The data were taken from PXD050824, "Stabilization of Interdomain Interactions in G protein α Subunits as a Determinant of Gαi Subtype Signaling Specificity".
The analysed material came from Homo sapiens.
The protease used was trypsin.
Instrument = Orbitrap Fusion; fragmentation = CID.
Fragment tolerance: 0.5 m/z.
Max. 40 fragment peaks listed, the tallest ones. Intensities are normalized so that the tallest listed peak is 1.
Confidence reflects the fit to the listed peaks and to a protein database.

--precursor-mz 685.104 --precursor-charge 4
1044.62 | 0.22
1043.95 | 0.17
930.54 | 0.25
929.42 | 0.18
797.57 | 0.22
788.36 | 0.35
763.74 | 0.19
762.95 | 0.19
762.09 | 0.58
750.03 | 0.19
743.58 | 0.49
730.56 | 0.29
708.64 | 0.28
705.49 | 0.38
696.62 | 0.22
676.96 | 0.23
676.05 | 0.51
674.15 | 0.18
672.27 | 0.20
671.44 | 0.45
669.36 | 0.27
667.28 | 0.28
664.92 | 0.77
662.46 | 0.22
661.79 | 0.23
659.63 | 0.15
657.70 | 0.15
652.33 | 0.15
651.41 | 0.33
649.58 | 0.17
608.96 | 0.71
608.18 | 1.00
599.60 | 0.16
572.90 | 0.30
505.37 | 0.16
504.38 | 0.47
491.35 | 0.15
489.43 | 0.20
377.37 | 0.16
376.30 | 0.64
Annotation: 376.30 (y1+ +K(tmt)), 504.38 (y2+ +Q), 651.41 (y3+ +F), 705.49 (y10++), 762.09 (y11++ +L), 797.57 (y12++ +A), 788.36 (b5+), 664.92 (b10++), 708.64 (b11++ +S), 1043.95 (b17++), 377.37 (y1+ M+1), 505.37 (y2+ M+1), 652.33 (y3+ M+1)
Possible identities: {"(tmt)-LSDQDLDQALSDEELNAFQK(tmt)": "probable"}
PTMs: a TMT 6/10/11-plex tag on the N-terminus and a TMT 6/10/11-plex tag on K20
Molecular formula: C112[13C]8H191N27[15N]2O43
Calculated mass: 2736.3860 Da
Matched intensity: 37%
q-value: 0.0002
From protein: Mitochondrial Rho GTPase 2 (RHOT2, Q8IXI1)
Order not fixed by the main ion series: L1-D5, L6-Q8, D12-A17